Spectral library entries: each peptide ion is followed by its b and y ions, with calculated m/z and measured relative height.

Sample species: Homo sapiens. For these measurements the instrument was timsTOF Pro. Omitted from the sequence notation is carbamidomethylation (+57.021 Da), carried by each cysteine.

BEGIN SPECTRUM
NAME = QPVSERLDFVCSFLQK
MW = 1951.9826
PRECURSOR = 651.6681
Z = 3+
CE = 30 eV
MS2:
275.171, 100% y2
388.255, 58% y3
391.697, 65% y6++
405.727, 58% b7++
535.324, 61% y4
622.356, 57% y5
706.871, 35% y11++
709.840, 52% b12++
771.393, 97% y12++
782.387, 93% y6
783.375, 33% b13++
814.909, 57% y13++
839.917, 20% b14++
864.443, 41% y14++
881.455, 30% y7
903.946, 35% b15++
912.969, 38% y15++
925.474, 43% b8
1028.523, 38% y8
END SPECTRUM

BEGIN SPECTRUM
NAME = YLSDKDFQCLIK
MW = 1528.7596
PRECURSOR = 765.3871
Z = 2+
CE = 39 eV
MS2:
260.197, 34% y2
364.187, 34% b3
479.214, 27% b4
533.312, 100% y4
607.309, 37% b5
661.370, 25% y5
808.439, 37% y6
923.466, 25% y7
997.463, 19% b8
1051.560, 81% y8
1166.587, 40% y9
1253.620, 52% y10
END SPECTRUM

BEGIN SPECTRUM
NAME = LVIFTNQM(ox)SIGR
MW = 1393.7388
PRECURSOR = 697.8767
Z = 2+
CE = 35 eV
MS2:
213.160, 100% b2
232.140, 35% y2
326.244, 49% b3
345.224, 34% y3
432.257, 54% y4
473.312, 6% b4
574.360, 27% b5
579.292, 72% y5
707.350, 42% y6
821.393, 43% y7
922.441, 74% y8
1069.510, 69% y9
1163.613, 44% b10
1182.594, 28% y10
1281.662, 15% y11
END SPECTRUM

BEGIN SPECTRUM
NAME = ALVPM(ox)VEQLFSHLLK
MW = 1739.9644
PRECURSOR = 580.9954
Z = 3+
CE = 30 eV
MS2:
260.197, 38% y2
284.197, 61% b3
373.281, 94% y3
381.250, 78% b4
510.340, 36% y4
597.372, 92% y5
607.351, 71% y10++
729.395, 73% y12++
744.440, 68% y6
778.929, 82% y13++
857.524, 51% y7
985.583, 100% y8
END SPECTRUM

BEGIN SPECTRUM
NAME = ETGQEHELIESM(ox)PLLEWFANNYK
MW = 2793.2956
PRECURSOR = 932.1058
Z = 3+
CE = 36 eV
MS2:
424.219, 44% y3
538.262, 58% y4
583.770, 62% b10++
609.299, 100% y5
627.286, 48% b11++
682.279, 61% b6
697.859, 53% y11++
700.804, 75% b12++
749.330, 55% b13++
756.367, 64% y6
771.376, 37% y12++
805.872, 61% b14++
862.414, 90% b15++
879.414, 66% y14++
924.406, 50% b8
926.935, 50% b16++
942.447, 78% y7
1037.490, 46% b9
1071.489, 21% y8
1093.509, 70% b18++
1125.549, 25% y18++
1166.532, 28% b10
1184.573, 26% y9
1186.049, 31% b20++
1190.070, 67% y19++
1253.564, 20% b11
1394.710, 45% y11
1400.600, 10% b12
END SPECTRUM

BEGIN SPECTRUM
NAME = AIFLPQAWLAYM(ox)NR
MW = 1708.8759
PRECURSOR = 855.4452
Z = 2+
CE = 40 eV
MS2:
289.162, 37% y2
332.197, 100% b3
436.197, 39% y3
445.281, 60% b4
542.334, 54% b5
599.261, 63% y4
670.298, 90% y5
741.429, 44% b7
783.382, 66% y6
927.509, 18% b8
969.461, 49% y7
1040.498, 60% y8
1168.557, 38% y9
1265.609, 59% y10
1378.694, 36% y11
END SPECTRUM

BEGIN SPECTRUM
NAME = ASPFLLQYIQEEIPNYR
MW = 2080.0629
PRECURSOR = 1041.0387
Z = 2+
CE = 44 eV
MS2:
256.129, 20% b3
338.182, 10% y2
403.198, 17% b4
452.225, 2% y3
516.282, 23% b5
549.278, 100% y4
629.366, 44% b6
662.362, 18% y5
757.424, 16% b7
791.405, 12% y6
920.447, 16% y7
920.488, 2% b8
1033.572, 11% b9
1048.506, 19% y8
1161.590, 16% y9
1161.630, 8% b10
1290.673, 7% b11
1324.653, 9% y10
1419.715, 4% b12
1452.712, 8% y11
1532.800, 2% b13
1565.796, 10% y12
END SPECTRUM